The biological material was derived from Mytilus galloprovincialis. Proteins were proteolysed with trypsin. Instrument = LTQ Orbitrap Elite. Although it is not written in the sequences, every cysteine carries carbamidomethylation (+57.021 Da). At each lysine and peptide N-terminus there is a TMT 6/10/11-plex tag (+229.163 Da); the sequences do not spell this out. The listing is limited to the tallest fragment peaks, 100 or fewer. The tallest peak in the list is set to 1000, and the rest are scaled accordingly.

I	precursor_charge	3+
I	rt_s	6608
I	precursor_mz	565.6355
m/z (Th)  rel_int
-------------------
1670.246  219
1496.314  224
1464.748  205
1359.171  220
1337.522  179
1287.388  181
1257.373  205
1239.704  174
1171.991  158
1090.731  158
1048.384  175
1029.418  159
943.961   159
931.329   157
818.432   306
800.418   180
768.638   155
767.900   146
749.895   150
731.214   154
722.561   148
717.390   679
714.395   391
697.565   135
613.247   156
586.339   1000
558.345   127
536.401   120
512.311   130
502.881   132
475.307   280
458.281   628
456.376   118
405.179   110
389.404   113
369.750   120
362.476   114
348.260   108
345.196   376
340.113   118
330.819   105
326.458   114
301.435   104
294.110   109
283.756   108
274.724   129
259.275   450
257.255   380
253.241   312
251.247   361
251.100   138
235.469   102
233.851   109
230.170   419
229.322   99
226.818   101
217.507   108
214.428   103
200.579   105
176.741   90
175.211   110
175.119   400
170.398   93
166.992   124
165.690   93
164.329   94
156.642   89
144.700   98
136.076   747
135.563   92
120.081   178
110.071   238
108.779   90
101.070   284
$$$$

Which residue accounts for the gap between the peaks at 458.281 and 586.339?
The spacing comes out at 128.058. That corresponds to glutamine (Q), residue mass 128.059.

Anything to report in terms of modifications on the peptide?
No, nothing to report.

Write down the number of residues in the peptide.
Residue count: 13.

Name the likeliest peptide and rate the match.
DIQQYTGATEAIR - firm, 99%

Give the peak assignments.
imm Q = 101.070, imm Y = 136.076, y1 = 175.119, cleaved tag = 230.170, b1 = 345.196, b2 = 458.281, a3 = 558.345, b3 = 586.339, b4 = 714.395, y7 = 717.390, y8-18 = 800.418, y8 = 818.432

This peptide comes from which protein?
CYRIA/CYRIB Rac1 binding domain-containing protein (MGAL_10B050588, A0A8B6FTK4), residues 53 to 65.

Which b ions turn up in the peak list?
b1, b2, b3 and b4.

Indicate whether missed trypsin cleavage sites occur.
There are none.